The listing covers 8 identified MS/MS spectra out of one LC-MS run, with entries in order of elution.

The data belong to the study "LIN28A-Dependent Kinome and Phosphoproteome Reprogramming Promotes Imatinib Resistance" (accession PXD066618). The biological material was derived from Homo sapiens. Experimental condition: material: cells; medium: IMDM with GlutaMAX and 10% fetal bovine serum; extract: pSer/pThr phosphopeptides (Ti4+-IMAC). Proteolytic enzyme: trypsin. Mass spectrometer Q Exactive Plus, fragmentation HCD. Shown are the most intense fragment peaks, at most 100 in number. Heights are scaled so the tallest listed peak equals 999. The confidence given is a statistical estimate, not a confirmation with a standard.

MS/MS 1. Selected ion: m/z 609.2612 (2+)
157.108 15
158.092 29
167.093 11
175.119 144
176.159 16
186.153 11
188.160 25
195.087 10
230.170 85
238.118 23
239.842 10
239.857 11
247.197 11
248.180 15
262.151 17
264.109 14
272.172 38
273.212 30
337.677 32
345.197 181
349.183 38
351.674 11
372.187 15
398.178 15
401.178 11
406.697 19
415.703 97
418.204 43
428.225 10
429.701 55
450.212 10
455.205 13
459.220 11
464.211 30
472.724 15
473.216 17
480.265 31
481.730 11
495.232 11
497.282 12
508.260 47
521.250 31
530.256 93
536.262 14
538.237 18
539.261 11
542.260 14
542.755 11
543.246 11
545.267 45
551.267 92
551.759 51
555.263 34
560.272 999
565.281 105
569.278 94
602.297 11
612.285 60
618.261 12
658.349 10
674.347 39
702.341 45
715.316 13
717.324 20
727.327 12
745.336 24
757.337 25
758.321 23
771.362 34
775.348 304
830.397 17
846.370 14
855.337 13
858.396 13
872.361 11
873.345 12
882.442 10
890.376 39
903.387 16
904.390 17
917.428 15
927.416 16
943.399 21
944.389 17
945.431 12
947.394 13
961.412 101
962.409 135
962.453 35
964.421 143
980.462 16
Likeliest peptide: [TMT6plex]-DYGHS[Phospho]SSR
Estimated confidence: 90%
Other contenders: [TMT6plex]-DYGHSS[Phospho]SR [5%]
Too few site-determining ions to place the modification firmly.
Error: +0.1 ppm; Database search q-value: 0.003; Precursor neutral mass: 1216.508 Da
Interpreted peaks (best match): {"prec-H3PO4++": 560.272, "y7-H3PO4": 775.348, "b1": 345.197, "y1": 175.119, "b3": 565.281, "intact tag": 230.170, "y6-H3PO4": 612.285, "b6-H3PO4++": 429.701, "b2": 508.260, "b4": 702.341, "y4-H3PO4": 418.204, "a4": 674.347, "y3": 349.183, "y5-H3PO4": 555.263, "b5-H3PO4": 771.362, "a2": 480.265, "y1-NH3": 158.092, "y2": 262.151, "b7-H3PO4++": 473.216, "y1-H2O": 157.108, "b6-H3PO4": 858.396, "b7-H3PO4": 945.431, "b4++": 351.674, "int GH-CO": 167.093, "int GH": 195.087}

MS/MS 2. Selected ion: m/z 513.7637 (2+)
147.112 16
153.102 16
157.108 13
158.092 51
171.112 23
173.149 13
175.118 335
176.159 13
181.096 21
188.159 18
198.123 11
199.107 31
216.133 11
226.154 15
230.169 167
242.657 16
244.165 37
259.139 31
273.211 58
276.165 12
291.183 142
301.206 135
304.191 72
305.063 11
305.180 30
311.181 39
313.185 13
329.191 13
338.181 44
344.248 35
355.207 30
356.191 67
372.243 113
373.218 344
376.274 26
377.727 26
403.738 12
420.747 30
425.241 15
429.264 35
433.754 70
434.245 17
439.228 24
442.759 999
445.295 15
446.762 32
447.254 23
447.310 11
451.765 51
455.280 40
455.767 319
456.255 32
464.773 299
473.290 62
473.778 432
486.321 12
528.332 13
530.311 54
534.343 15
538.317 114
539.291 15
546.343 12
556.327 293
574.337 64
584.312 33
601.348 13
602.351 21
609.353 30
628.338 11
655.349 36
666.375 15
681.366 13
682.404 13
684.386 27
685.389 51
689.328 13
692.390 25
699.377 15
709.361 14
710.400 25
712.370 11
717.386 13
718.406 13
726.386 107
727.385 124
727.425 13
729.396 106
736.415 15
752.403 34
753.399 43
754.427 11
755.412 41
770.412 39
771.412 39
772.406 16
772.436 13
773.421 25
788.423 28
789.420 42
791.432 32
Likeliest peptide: [TMT6plex]-AATT[Phospho]PTR
Estimated confidence: 98%
Error: +1.8 ppm; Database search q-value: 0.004; Precursor neutral mass: 1025.513 Da
Interpreted peaks: {"y3": 373.218, "y1": 175.118, "prec-H3PO4++": 464.773, "b4-H3PO4": 556.327, "intact tag": 230.169, "b1": 301.206, "b2": 372.243, "y3-NH3": 356.191, "b3": 473.290, "a1": 273.211, "y1-NH3": 158.092, "b3-H2O": 455.280, "a2": 344.248, "y4-H3PO4": 456.255, "y2-NH3": 259.139, "y3-H2O": 355.207, "a3": 445.295, "y1-H2O": 157.108, "y2": 276.165, "b6-H3PO4": 754.427, "y6-H3PO4": 628.338}

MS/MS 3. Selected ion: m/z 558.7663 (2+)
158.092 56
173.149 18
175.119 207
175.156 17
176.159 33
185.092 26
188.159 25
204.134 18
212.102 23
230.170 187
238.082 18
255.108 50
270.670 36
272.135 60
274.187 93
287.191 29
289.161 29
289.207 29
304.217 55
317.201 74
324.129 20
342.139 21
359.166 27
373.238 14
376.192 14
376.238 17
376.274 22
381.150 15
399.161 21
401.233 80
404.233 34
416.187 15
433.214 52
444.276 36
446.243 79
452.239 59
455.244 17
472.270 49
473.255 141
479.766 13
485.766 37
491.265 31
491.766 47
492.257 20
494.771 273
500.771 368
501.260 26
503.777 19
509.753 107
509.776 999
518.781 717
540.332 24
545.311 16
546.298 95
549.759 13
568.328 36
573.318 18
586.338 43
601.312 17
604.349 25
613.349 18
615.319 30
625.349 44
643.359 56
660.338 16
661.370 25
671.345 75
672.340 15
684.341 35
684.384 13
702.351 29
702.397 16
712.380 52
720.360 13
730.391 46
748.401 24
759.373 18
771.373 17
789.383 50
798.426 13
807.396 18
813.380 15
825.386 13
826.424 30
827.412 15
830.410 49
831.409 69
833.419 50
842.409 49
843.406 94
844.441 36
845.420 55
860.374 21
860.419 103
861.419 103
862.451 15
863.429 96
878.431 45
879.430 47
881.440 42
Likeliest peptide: [TMT6plex]-SSS[Phospho]LGSNR
Estimated confidence: 98%
Error: +0.5 ppm; Precursor neutral mass: 1115.518 Da
Interpreted peaks: {"prec-H3PO4++": 509.776, "y1": 175.119, "intact tag": 230.170, "b3-H3PO4": 473.255, "y5": 546.298, "b1": 317.201, "y2-NH3": 272.135, "b5-H3PO4": 643.359, "y1-NH3": 158.092, "y4": 433.214, "b6-H3PO4": 730.391, "b4-H3PO4": 586.338, "b7-H3PO4": 844.441, "b2": 404.233, "y6-H3PO4": 615.319, "y2": 289.161, "y7-H3PO4": 702.351, "a1": 289.207, "y3-NH3": 359.166, "a2": 376.238, "y4-NH3": 416.187, "y3": 376.192, "prec-H2O++": 549.759}

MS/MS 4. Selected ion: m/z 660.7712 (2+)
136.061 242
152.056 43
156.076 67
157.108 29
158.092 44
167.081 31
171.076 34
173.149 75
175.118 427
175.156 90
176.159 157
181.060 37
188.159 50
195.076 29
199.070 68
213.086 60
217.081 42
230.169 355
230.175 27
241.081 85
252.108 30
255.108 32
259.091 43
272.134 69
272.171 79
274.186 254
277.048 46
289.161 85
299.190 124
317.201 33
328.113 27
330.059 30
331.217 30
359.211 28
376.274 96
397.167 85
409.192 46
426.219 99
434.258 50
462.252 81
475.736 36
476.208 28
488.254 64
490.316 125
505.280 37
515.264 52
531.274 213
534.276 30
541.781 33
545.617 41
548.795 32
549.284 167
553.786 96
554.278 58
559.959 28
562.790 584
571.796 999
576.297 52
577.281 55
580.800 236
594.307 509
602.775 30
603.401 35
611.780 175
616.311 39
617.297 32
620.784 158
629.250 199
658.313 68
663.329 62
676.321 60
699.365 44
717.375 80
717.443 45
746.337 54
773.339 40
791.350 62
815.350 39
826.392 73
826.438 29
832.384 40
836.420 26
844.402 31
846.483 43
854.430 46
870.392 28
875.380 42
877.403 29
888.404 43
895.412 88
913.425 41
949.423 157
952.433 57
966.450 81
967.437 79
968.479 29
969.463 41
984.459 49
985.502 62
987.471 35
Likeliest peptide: [TMT6plex]-S[Phospho]YS[Phospho]PAHNR
Estimated confidence: 99%
Error: +1.1 ppm; Precursor neutral mass: 1319.528 Da
Interpreted peaks: {"y5": 594.307, "y1": 175.118, "intact tag": 230.169, "b3-H3PO4": 629.250, "prec-H3PO4++": 611.780, "y3": 426.219, "b1": 397.167, "y2": 289.161, "b2-H3PO4": 462.252, "y7-H3PO4": 826.392, "y2-NH3": 272.134, "y6-H3PO4": 663.329, "y5-NH3": 577.281, "y3-NH3": 409.192, "y1-NH3": 158.092, "y1-H2O": 157.108}

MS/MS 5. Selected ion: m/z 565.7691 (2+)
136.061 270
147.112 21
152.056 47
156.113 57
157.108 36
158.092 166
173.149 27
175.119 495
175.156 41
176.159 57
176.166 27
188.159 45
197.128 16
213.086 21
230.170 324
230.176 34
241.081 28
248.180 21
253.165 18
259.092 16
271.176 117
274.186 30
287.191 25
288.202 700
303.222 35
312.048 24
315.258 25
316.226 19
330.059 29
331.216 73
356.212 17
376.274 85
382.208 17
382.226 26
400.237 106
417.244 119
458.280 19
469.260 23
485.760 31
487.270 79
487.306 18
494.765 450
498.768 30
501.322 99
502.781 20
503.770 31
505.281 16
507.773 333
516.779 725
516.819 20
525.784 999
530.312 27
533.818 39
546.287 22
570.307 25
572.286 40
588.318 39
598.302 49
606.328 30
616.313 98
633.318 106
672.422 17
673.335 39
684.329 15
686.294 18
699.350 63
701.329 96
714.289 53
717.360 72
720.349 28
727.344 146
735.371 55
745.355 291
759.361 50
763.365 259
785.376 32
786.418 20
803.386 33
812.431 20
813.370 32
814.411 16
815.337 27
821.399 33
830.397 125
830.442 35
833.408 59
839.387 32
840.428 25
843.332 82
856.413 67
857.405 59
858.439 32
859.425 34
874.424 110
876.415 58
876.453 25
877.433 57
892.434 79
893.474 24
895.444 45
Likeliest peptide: [TMT6plex]-TS[Phospho]SEELR
Estimated confidence: 90%
Other contenders: [TMT6plex]-T[Phospho]SSEELR [5%]
Too few site-determining ions to place the modification firmly.
Error: +1.5 ppm; Precursor neutral mass: 1129.524 Da
Interpreted peaks (best match): {"prec-H3PO4++": 516.779, "y2": 288.202, "y1": 175.119, "intact tag": 230.170, "b5-H3PO4": 745.355, "y1-NH3": 158.092, "y3": 417.244, "y2-NH3": 271.176, "y5": 633.318, "b2-H3PO4": 400.237, "b4-H3PO4": 616.313, "b5": 843.332, "b3-H3PO4": 487.270, "b1": 331.216, "b4": 714.289, "y1-H2O": 157.108, "a1": 303.222, "b6-H3PO4": 858.439, "a5": 815.337, "y4": 546.287, "a4": 686.294}

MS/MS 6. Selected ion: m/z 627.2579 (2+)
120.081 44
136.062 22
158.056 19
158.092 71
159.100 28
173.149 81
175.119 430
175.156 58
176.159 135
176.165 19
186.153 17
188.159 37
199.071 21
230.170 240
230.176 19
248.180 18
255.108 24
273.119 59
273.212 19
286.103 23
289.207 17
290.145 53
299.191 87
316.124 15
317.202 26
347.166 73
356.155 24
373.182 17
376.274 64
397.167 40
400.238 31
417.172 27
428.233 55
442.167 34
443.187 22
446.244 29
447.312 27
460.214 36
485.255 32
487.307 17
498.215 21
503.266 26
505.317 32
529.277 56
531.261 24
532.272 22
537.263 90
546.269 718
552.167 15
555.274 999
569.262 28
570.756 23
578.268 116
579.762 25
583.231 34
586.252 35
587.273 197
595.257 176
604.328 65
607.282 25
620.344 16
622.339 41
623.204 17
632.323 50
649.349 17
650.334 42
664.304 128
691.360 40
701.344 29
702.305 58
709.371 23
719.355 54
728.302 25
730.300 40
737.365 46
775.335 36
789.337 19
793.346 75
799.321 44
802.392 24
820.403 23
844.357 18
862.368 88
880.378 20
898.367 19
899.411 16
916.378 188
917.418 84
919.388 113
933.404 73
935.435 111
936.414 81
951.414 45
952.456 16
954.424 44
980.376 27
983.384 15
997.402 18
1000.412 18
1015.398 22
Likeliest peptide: [TMT6plex]-S[Phospho]EGFSM[Oxidation]DR
Estimated confidence: 98%
Error: +1.1 ppm; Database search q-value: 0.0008; Precursor neutral mass: 1252.501 Da
Interpreted peaks: {"y1": 175.119, "intact tag": 230.170, "prec-CH4SO++": 595.257, "y6-CH4SO": 664.304, "prec-H3PO4++": 578.268, "y7-CH4SO": 793.346, "y1-NH3": 158.092, "y2-NH3": 273.119, "a4": 702.305, "b2-H3PO4": 428.233, "b5-H3PO4": 719.355, "y2": 290.145, "b4-H3PO4": 632.323, "Imm-F": 120.081, "b5-H2O": 799.321, "b4": 730.300, "b1": 397.167, "y4-CH4SO": 460.214, "b3": 583.231, "b3-H3PO4": 485.255, "y6": 728.302, "y5-CH4SO": 607.282, "b7-CH4SO": 1015.398, "a2": 498.215, "y3-CH4SO": 373.182}

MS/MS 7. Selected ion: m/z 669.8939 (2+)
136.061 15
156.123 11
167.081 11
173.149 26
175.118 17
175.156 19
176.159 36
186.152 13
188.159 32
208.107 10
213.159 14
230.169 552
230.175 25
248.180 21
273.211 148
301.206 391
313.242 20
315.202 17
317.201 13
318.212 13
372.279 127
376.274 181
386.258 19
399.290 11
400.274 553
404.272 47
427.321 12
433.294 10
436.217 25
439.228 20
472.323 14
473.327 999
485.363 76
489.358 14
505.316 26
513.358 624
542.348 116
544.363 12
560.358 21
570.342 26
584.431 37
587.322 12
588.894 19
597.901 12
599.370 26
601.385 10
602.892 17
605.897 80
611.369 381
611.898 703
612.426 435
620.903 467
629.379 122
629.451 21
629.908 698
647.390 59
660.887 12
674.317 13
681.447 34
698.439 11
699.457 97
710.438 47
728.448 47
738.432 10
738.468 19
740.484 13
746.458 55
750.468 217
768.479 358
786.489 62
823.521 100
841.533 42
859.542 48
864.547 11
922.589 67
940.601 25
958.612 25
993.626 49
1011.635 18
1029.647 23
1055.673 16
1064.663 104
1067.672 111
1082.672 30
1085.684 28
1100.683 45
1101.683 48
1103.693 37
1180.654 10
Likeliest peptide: [TMT6plex]-AVIVSS[Phospho]PK[TMT6plex]
Estimated confidence: 95%
Error: +0.5 ppm; Precursor neutral mass: 1337.773 Da
Interpreted peaks: {"y2": 473.327, "b3": 513.358, "b2": 400.274, "intact tag": 230.169, "prec-H3PO4++": 620.903, "b4": 612.426, "b1": 301.206, "b6-H3PO4": 768.479, "y1": 376.274, "a1": 273.211, "a2": 372.279, "y4-H3PO4": 629.379, "y3-H3PO4": 542.348, "b5": 699.457, "a3": 485.363, "y5-H3PO4": 728.448, "y6-H3PO4": 841.533, "a4": 584.431, "b5-H2O": 681.447, "y7-H3PO4": 940.601, "int VI": 213.159, "prec-H2O++": 660.887}

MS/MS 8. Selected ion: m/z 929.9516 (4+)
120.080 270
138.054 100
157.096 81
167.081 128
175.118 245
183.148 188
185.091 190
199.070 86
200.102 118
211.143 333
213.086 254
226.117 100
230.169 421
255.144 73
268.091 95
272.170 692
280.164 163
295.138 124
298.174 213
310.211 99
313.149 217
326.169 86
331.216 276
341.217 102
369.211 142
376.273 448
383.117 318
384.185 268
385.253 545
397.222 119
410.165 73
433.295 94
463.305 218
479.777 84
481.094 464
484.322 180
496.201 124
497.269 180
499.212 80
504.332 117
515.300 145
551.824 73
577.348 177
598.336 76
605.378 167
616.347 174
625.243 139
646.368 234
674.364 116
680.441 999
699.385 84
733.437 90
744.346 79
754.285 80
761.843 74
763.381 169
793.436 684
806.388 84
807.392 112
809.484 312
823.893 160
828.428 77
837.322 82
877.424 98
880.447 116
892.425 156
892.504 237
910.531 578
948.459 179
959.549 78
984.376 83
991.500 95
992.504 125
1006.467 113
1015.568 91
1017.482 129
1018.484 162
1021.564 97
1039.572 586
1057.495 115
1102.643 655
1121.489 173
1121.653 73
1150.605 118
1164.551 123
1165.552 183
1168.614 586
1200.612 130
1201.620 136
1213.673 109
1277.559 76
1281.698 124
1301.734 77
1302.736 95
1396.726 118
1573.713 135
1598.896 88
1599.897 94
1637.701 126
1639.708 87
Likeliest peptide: [TMT6plex]-TPSTM[Oxidation]ENDSSNLDPSQAPSLAQPLVFS[Phospho]NSK[TMT6plex]
Estimated confidence: 99%
Error: +2.1 ppm; Precursor neutral mass: 3715.777 Da
Interpreted peaks: {"y5-H3PO4": 793.436, "y8-H3PO4": 1102.643, "y1": 376.273, "intact tag": 230.169, "b1": 331.216, "Imm-F": 120.080, "int PSQA": 384.185, "y6-H3PO4": 892.504, "y4-H3PO4": 646.368, "y2": 463.305, "int PSQ": 313.149, "int PSL": 298.174, "int PSLAQ": 497.269, "y3": 577.348, "b4": 616.347, "b8": 1121.489, "b5": 763.381, "int PSL-H2O": 280.164, "b6": 892.425, "b3": 515.300, "int APSL": 369.211, "y8 M+1": 1201.620, "b13-CH4SO": 1573.713, "y8": 1200.612, "b13": 1637.701, "int PSQ-H2O": 295.138, "y5-H3PO4++": 397.222, "b8-CH4SO": 1057.495, "b7": 1006.467, "int PLV": 310.211, "y10-H3PO4 M+1": 1302.736, "y13-H3PO4 M+1": 1599.897, "y13-H3PO4": 1598.896, "int LDP": 326.169, "b5-CH4SO": 699.385, "y4": 744.346, "y10-H3PO4": 1301.734, "b6-CH4SO": 828.428, "b4-H2O": 598.336, "y8-H3PO4++": 551.824}